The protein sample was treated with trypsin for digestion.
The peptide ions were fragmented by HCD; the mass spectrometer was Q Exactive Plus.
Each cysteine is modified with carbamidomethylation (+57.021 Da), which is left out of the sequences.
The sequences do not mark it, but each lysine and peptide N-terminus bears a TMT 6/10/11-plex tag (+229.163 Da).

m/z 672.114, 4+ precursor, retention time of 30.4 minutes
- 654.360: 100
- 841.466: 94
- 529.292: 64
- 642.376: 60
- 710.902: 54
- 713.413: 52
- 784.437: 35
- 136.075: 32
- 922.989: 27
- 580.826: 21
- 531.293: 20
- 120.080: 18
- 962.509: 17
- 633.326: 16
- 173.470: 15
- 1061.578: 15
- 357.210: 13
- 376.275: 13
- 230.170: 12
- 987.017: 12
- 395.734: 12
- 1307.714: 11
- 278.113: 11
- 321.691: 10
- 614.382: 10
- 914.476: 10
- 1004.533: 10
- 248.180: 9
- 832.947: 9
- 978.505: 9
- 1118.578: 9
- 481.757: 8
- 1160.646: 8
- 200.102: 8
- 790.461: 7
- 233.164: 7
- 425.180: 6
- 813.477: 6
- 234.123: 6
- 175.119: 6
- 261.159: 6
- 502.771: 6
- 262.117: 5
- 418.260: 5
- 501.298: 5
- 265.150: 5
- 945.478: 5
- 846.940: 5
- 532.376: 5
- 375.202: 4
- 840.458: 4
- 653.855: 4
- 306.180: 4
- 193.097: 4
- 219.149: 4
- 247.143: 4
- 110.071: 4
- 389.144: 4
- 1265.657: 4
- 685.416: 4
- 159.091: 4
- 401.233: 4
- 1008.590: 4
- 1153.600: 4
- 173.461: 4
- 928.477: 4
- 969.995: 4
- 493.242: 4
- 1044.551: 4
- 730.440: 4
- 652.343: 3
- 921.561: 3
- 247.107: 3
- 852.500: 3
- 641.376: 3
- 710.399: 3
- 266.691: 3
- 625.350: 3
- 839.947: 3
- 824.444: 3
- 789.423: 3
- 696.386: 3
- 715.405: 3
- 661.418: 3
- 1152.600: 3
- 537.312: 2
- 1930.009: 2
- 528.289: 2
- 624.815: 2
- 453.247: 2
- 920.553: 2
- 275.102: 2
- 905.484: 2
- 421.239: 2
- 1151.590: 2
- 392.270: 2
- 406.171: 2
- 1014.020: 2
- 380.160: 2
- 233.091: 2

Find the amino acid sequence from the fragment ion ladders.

Given a precursor m/z of 672.114 and a charge of 4+, the neutral mass equals 2684.427 Da.

y series, reading in from the C-terminus, initial value water plus a proton (19.018):
y1 175.119: +156.101 = R
y2 532.376: +357.257 = K(+229.16)
y3 661.418: +129.042 = E
y4 790.461: +129.043 = E
y5 905.484: +115.023 = D
y6 962.509: +57.025 = G
y7 1061.578: +99.069 = V
y8 1160.646: +99.068 = V
y9 1307.714: +147.068 = F
Remaining mass between the last y ion and MH+: 1377.72 = residues not identified by this step

b-ion series, N-terminus onward, starting at 1.007 (a proton):
b2 401.233: +400.226 = a gap, perhaps G + N, after taking off the terminal +229.16
b3 529.292: +128.059 = Q
b4 642.376: +113.084 = L/I
b5 713.413: +71.037 = A
b6 841.466: +128.053 = Q
b7 1004.533: +163.067 = Y
b8 1118.578: +114.045 = N

Between the cleavages of b 1118.578 and y 1307.714, by the precursor mass: 260.15 = a gap, perhaps F + L/I

These singly charged ions give only part of the sequence: [400.226 Da]QLAQYN[260.15 Da]FVVGDEEKR. L stands for leucine or isoleucine, which have the same mass.

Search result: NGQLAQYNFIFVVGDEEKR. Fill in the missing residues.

Gap 400.226 -> (tmt)-NG (400.227)
Gap 260.15 -> FI (260.152)
Calculated mass 2684.433 Da; observed 2684.427 Da.

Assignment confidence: 0.99
Peaks accounted for:
175.119  y1
532.376  y2
266.691  y2^2+
661.418  y3
790.461  y4
395.734  y4^2+
905.484  y5
453.247  y5^2+
962.509  y6
481.757  y6^2+
1061.578  y7
531.293  y7^2+
1160.646  y8
580.826  y8^2+
1307.714  y9
654.360  y9^2+
710.902  y10^2+
784.437  y11^2+
922.989  y13^2+
987.017  y14^2+
401.233  b2
529.292  b3
642.376  b4
713.413  b5
841.466  b6
1004.533  b7
1118.578  b8
945.478  y6-NH3
1044.551  y7-NH3
832.947  y12-NH3^2+
914.476  y13-NH3^2+
978.505  y14-NH3^2+
1014.020  y15-NH3^2+
625.350  b4-NH3
696.386  b5-NH3
824.444  b6-NH3
501.298  a3
614.382  a4
685.416  a5
813.477  a6
200.102  internal-AQ
219.149  internal-FV-CO
233.164  internal-FI-CO
234.123  internal-NF-CO
247.143  internal-FV
261.159  internal-FI
262.117  internal-NF
278.113  internal-YN
375.202  internal-NFI
406.171  internal-QYN
425.180  internal-YNF
120.080  immonium F
136.075  immonium Y
230.170  whole tag